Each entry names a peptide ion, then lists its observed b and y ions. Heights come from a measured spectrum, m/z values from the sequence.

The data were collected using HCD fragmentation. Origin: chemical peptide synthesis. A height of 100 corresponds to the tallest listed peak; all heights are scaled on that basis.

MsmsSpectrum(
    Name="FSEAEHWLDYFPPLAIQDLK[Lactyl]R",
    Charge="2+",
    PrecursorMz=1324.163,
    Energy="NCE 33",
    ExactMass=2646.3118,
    MZ=[175.1190, 235.1077, 488.3191, 564.2300, 701.2889, 731.4046, 844.4887, 887.3682, 915.5258, 1000.4523, 1028.6099, 1115.4792, 1125.6626, 1222.7155, 1278.5426, 1369.7838, 1425.6110, 1532.8472, 1647.8740, 1760.9581, 1947.0375],
    intensity=[12, 3, 20, 3, 33, 5, 5, 25, 7, 14, 3, 24, 12, 100, 13, 23, 12, 24, 19, 18, 9],
    ann=["y(1)", "b(2)", "y(3)", "b(5)", "b(6)", "y(5)", "y(6)", "b(7)", "y(7)", "b(8)", "y(8)", "b(9)", "y(9)", "y(10)", "b(10)", "y(11)", "b(11)", "y(12)", "y(13)", "y(14)", "y(15)"]
)

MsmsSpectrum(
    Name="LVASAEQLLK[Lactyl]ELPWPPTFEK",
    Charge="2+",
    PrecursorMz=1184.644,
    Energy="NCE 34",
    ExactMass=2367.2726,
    MZ=[147.1128, 213.1598, 276.1554, 284.1969, 371.2289, 423.2238, 442.2660, 524.2715, 571.3086, 621.3243, 622.3215, 684.3926, 699.3672, 718.3770, 812.4512, 904.4564, 925.5353, 1001.5091, 1114.5931, 1243.6357, 1254.6940, 1443.7518, 1556.8359],
    intensity=[2, 5, 2, 2, 2, 3, 2, 3, 2, 9, 3, 2, 5, 100, 6, 2, 3, 18, 7, 4, 2, 8, 5],
    ann=["y(1)", "b(2)", "y(2)", "b(3)", "b(4)", "y(3)", "b(5)", "y(4)", "b(6)", "y(5)", "y(10)(2+)", "b(12)(2+)", "b(7)", "y(6)", "b(8)", "y(7)", "b(9)", "y(8)", "y(9)", "y(10)", "b(11)", "y(11)", "y(12)"]
)

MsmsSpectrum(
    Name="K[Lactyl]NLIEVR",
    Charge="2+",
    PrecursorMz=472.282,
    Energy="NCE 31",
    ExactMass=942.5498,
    MZ=[175.1190, 274.1874, 315.1663, 372.2242, 385.2263, 403.2299, 428.2504, 516.3140, 541.3344, 629.3981, 670.3770, 743.4410, 769.4454],
    intensity=[41, 53, 65, 1, 5, 56, 39, 68, 2, 100, 3, 77, 1],
    ann=["y(1)", "y(2)", "b(2)", "y(6)(2+)", "b(6)(2+)", "y(3)", "b(3)", "y(4)", "b(4)", "y(5)", "b(5)", "y(6)", "b(6)"]
)

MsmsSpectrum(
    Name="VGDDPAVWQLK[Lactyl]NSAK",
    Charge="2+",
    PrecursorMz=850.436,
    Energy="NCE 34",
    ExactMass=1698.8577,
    MZ=[147.1128, 157.0972, 218.1499, 272.1241, 305.1819, 387.1510, 419.2249, 484.2038, 523.7851, 555.2409, 619.3409, 654.3093, 657.3643, 732.4250, 860.4836, 968.4472, 1046.5629, 1145.6313, 1216.6685, 1313.7212, 1600.7965],
    intensity=[17, 13, 7, 15, 11, 31, 22, 4, 3, 26, 28, 16, 10, 32, 33, 4, 100, 31, 14, 32, 3],
    ann=["y(1)", "b(2)", "y(2)", "b(3)", "y(3)", "b(4)", "y(4)", "b(5)", "y(8)(2+)", "b(6)", "y(5)", "b(7)", "y(11)(2+)", "y(6)", "y(7)", "b(9)", "y(8)", "y(9)", "y(10)", "y(11)", "y(14)"]
)

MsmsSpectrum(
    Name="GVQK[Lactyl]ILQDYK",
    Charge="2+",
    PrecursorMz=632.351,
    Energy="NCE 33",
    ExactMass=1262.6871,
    MZ=[147.1128, 157.0972, 285.1557, 310.1761, 425.2031, 485.2718, 490.2766, 553.2617, 554.3058, 598.3559, 666.3457, 711.4399, 779.4298, 979.5459, 1107.6045],
    intensity=[27, 32, 29, 79, 42, 38, 1, 44, 4, 13, 100, 2, 91, 65, 21],
    ann=["y(1)", "b(2)", "b(3)", "y(2)", "y(3)", "b(4)", "y(7)(2+)", "y(4)", "y(8)(2+)", "b(5)", "y(5)", "b(6)", "y(6)", "y(7)", "y(8)"]
)

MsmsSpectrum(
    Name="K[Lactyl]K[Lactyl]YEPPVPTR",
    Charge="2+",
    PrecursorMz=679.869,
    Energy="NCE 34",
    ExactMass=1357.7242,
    MZ=[175.1190, 333.7003, 373.2194, 401.2395, 564.3028, 569.3406, 666.3933, 693.3454, 795.4359, 958.4993, 986.5193, 1158.6154],
    intensity=[11, 3, 20, 32, 19, 10, 100, 7, 18, 77, 3, 15],
    ann=["y(1)", "y(6)(2+)", "y(3)", "b(2)", "b(3)", "y(5)", "y(6)", "b(4)", "y(7)", "y(8)", "b(7)", "y(9)"]
)

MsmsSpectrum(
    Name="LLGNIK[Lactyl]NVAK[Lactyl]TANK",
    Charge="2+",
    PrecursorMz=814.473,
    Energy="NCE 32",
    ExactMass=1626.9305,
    MZ=[147.1128, 227.1754, 261.1557, 284.1969, 398.2398, 433.2405, 511.3239, 559.3142, 598.3559, 615.8563, 633.3566, 704.3937, 711.4399, 803.4622, 917.5051, 1117.6212, 1230.7052, 1401.7697],
    intensity=[5, 10, 94, 27, 77, 59, 28, 14, 49, 45, 5, 31, 14, 23, 12, 100, 39, 35],
    ann=["y(1)", "b(2)", "y(2)", "b(3)", "b(4)", "y(4)", "b(5)", "y(9)(2+)", "b(10)(2+)", "y(10)(2+)", "y(5)", "y(6)", "b(6)", "y(7)", "y(8)", "y(9)", "y(10)", "y(12)"]
)

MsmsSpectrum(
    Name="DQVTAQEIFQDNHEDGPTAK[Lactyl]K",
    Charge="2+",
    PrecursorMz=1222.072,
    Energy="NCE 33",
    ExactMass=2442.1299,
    MZ=[147.1128, 244.0928, 343.1612, 347.2289, 444.2089, 673.3879, 772.3472, 836.4023, 964.9529, 1000.4714, 1054.5164, 1168.5593, 1283.5862, 1558.7133, 1671.7972, 1800.8398],
    intensity=[18, 100, 46, 47, 31, 74, 22, 19, 18, 17, 24, 30, 22, 52, 20, 31],
    ann=["y(1)", "b(2)", "b(3)", "y(2)", "b(4)", "y(6)", "b(7)", "y(14)(2+)", "y(16)(2+)", "y(17)(2+)", "y(9)", "y(10)", "y(11)", "y(13)", "y(14)", "y(15)"]
)

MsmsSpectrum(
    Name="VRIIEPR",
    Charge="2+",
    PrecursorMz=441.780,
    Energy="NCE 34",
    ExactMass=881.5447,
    MZ=[175.1190, 256.1768, 257.6528, 272.1717, 369.2609, 392.2454, 401.2143, 482.3449, 514.2984, 611.3875, 627.3824, 708.4403],
    intensity=[28, 9, 5, 100, 4, 2, 3, 9, 38, 50, 20, 1],
    ann=["y(1)", "b(2)", "y(4)(2+)", "y(2)", "b(3)", "y(6)(2+)", "y(3)", "b(4)", "y(4)", "b(5)", "y(5)", "b(6)"]
)

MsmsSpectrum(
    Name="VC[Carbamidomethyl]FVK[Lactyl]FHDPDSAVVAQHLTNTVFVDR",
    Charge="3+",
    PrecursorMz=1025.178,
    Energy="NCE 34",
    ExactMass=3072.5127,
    MZ=[175.1190, 290.1459, 389.2143, 476.2484, 536.2827, 601.3198, 635.3511, 665.3491, 700.8677, 736.3988, 750.4019, 799.9361, 850.4418, 878.9706, 936.9511, 951.4894, 985.0105, 990.4866, 1042.5240, 1064.5735, 1111.0535, 1184.5876, 1201.6324, 1284.6458, 1329.6909, 1400.7281, 1499.7965, 1598.8649, 1669.9020, 1756.9341, 1969.0138],
    intensity=[48, 8, 9, 2, 20, 18, 9, 2, 5, 12, 5, 4, 27, 5, 2, 100, 31, 6, 11, 83, 15, 14, 60, 8, 29, 43, 23, 8, 3, 4, 8],
    ann=["y(1)", "y(2)", "y(3)", "y(8)(2+)", "y(4)", "y(10)(2+)", "y(5)", "y(11)(2+)", "y(12)(2+)", "y(6)", "y(13)(2+)", "y(14)(2+)", "y(7)", "y(16)(2+)", "b(16)(2+)", "y(8)", "y(18)(2+)", "b(7)", "y(19)(2+)", "y(9)", "y(20)(2+)", "y(21)(2+)", "y(10)", "y(22)(2+)", "y(11)", "y(12)", "y(13)", "y(14)", "y(15)", "y(16)", "y(18)"]
)

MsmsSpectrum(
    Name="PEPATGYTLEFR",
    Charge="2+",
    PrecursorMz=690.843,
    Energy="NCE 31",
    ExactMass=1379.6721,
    MZ=[175.1190, 227.1026, 322.1874, 395.1925, 443.2269, 493.7507, 529.2693, 564.3140, 577.7957, 665.3617, 817.3727, 828.4250, 885.4465, 930.4567, 986.4942, 1057.5312, 1059.4993, 1154.5841],
    intensity=[13, 59, 29, 16, 6, 4, 3, 11, 38, 17, 12, 8, 31, 1, 52, 24, 2, 100],
    ann=["y(1)", "b(2)", "y(2)", "b(4)", "y(7)(2+)", "y(8)(2+)", "y(9)(2+)", "y(4)", "y(10)(2+)", "y(5)", "b(8)", "y(6)", "y(7)", "b(9)", "y(8)", "y(9)", "b(10)", "y(10)"]
)